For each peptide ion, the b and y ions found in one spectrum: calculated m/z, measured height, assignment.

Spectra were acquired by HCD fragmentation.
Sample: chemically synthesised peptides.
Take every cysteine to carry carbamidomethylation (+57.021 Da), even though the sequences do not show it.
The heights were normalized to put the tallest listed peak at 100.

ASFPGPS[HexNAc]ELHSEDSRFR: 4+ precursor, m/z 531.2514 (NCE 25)
1. 159.076; 4 b2+
2. 283.164; 28 y4++
3. 306.145; 2 b3+
4. 448.715; 2 y7++
5. 517.244; 2 y8++
6. 554.929; 1 y12+++
7. 573.786; 1 y9++
8. 600.939; 2 b15+++
9. 606.287; 100 y14+++
10. 860.400; 2 y13++

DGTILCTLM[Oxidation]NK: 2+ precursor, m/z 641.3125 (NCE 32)
1. 147.113; 8 y1+
2. 173.056; 10 b2+
3. 261.156; 22 y2+
4. 274.103; 99 b3+
5. 387.187; 22 b4+
6. 391.680; 4 y6++
7. 408.191; 38 y3+
8. 448.222; 6 y7++
9. 500.271; 5 b5+
10. 504.764; 1 y8++
11. 521.275; 19 y4+
12. 622.323; 37 y5+
13. 761.350; 2 b7+
14. 782.354; 94 y6+
15. 895.438; 100 y7+
16. 1008.522; 17 y8+

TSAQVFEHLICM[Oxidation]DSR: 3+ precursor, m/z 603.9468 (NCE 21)
1. 189.087; 27 b2+
2. 260.124; 4 b3+
3. 262.151; 10 y2+
4. 342.626; 4 y5++
5. 388.183; 12 b4+
6. 399.168; 1 y6++
7. 450.714; 4 b8++
8. 487.251; 9 b5+
9. 507.256; 4 b9++
10. 563.798; 4 b10++
11. 588.760; 5 y9++
12. 643.814; 2 b11++
13. 662.295; 39 y10++
14. 684.244; 22 y5+
15. 711.829; 56 y11++
16. 774.845; 2 b13++
17. 775.858; 42 y12++
18. 797.328; 3 y6+
19. 811.377; 100 y13++
20. 854.893; 23 y14++
21. 1013.505; 5 b9+
22. 1126.589; 1 b10+

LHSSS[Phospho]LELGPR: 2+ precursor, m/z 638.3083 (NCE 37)
1. 175.119; 20 y1+
2. 251.150; 100 b2+
3. 272.172; 9 y2+
4. 329.193; 9 y3+
5. 338.182; 13 b3+
6. 442.277; 25 y4+
7. 571.320; 11 y5+
8. 581.766; 8 y10++
9. 684.404; 15 y6+
10. 1025.466; 6 y9+

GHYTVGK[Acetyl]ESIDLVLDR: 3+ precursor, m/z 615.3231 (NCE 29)
1. 175.119; 18 y1+
2. 195.088; 10 b2+
3. 290.146; 11 y2+
4. 358.151; 6 b3+
5. 393.201; 15 b7++
6. 403.230; 30 y3+
7. 457.722; 9 b8++
8. 459.199; 5 b4+
9. 501.238; 8 b9++
10. 502.298; 36 y4+
11. 558.267; 13 b5+
12. 615.382; 80 y5+
13. 730.409; 100 y6+
14. 785.394; 22 b7+
15. 843.493; 24 y7+
16. 914.437; 20 b8+
17. 930.525; 31 y8+
18. 1001.469; 13 b9+
19. 1059.568; 13 y9+
20. 1229.580; 10 b11+

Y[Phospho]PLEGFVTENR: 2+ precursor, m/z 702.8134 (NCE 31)
1. 175.119; 7 y1+
2. 289.162; 14 y2+
3. 341.090; 35 b2+
4. 418.204; 5 y3+
5. 454.174; 13 b3+
6. 519.252; 26 y4+
7. 532.772; 2 y9++
8. 581.299; 32 y10++
9. 583.216; 21 b4+
10. 618.321; 23 y5+
11. 640.238; 3 b5+
12. 765.389; 22 y6+
13. 787.306; 6 b6+
14. 822.410; 100 y7+
15. 886.375; 3 b7+
16. 951.453; 75 y8+
17. 1064.537; 34 y9+
18. 1161.590; 2 y10+

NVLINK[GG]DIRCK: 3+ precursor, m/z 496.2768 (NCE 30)
1. 147.113; 5 y1+
2. 214.119; 14 b2+
3. 288.668; 5 y4++
4. 307.143; 3 y2+
5. 327.203; 3 b3+
6. 463.245; 6 y3+
7. 467.250; 5 y6++
8. 524.272; 27 y7++
9. 576.329; 7 y4+
10. 580.814; 42 y8++
11. 637.356; 100 y9++
12. 686.890; 8 y10++
13. 691.356; 7 y5+
14. 933.493; 4 y6+
15. 1047.536; 11 y7+

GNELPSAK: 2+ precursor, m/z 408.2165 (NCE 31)
1. 147.113; 8 y1+
2. 172.072; 26 b2+
3. 201.621; 3 y4++
4. 218.150; 19 y2+
5. 301.114; 16 b3+
6. 305.182; 18 y3+
7. 402.235; 100 y4+
8. 515.319; 17 y5+
9. 644.361; 10 y6+

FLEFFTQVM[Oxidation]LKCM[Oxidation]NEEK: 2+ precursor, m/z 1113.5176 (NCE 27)
1. 261.160; 33 b2+
2. 276.155; 17 y2+
3. 390.202; 67 b3+
4. 519.241; 17 y4+
5. 537.271; 33 b4+
6. 666.276; 17 y5+
7. 684.339; 33 b5+
8. 771.852; 33 y12++
9. 826.307; 100 y6+
10. 845.386; 33 y13++
11. 913.445; 33 b7+
12. 918.920; 100 y14++
13. 954.402; 67 y7+
14. 983.441; 67 y15++
15. 1012.514; 33 b8+
16. 1040.465; 17 b16++
17. 1067.486; 50 y8+
18. 1214.521; 67 y9+
19. 1272.633; 17 b10+
20. 1313.590; 50 y10+
21. 1441.648; 50 y11+
22. 1542.696; 50 y12+
23. 1689.765; 33 y13+

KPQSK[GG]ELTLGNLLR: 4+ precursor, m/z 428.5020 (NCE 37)
1. 175.119; 81 y1+
2. 201.147; 6 y3++
3. 226.155; 23 b2+
4. 288.203; 100 y2+
5. 342.195; 3 b5++
6. 354.214; 21 b3+
7. 401.287; 48 y3+
8. 406.717; 7 b6++
9. 441.246; 16 b4+
10. 463.259; 7 b7++
11. 513.783; 6 b8++
12. 515.330; 40 y4+
13. 572.352; 92 y5+
14. 683.383; 9 b5+
15. 685.436; 14 y6+
16. 786.483; 3 y7+
17. 812.426; 19 b6+
18. 925.510; 5 b7+
19. 1026.558; 4 b8+

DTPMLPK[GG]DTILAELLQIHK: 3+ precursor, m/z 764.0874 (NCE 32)
1. 147.113; 7 y1+
2. 217.082; 10 b2+
3. 284.172; 21 y2+
4. 314.135; 7 b3+
5. 376.245; 2 y6++
6. 397.256; 9 y3+
7. 445.175; 12 b4+
8. 449.229; 3 b7++
9. 476.285; 5 y8++
10. 525.314; 15 y4+
11. 532.827; 6 y9++
12. 557.266; 2 b9++
13. 558.259; 8 b5+
14. 638.398; 25 y5+
15. 670.350; 5 b11++
16. 751.482; 19 y6+
17. 818.475; 3 y13++
18. 867.001; 100 y14++
19. 880.525; 28 y7+
20. 897.450; 7 b7+
21. 923.543; 22 y15++
22. 951.562; 45 y8+
23. 1037.590; 11 y17++
24. 1064.646; 30 y9+
25. 1177.730; 5 y10+
26. 1226.609; 2 b10+
27. 1278.778; 3 y11+
28. 1393.805; 6 y12+
29. 1732.996; 3 y14+

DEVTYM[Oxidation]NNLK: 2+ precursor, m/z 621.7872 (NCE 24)
1. 147.113; 5 y1+
2. 245.077; 89 b2+
3. 260.197; 2 y2+
4. 344.145; 26 b3+
5. 374.240; 2 y3+
6. 399.694; 3 y6++
7. 445.193; 16 b4+
8. 450.218; 8 y7++
9. 488.283; 6 y4+
10. 499.752; 35 y8++
11. 608.256; 1 b5+
12. 635.318; 17 y5+
13. 798.381; 41 y6+
14. 899.429; 100 y7+
15. 998.498; 28 y8+
16. 1096.462; 3 b9+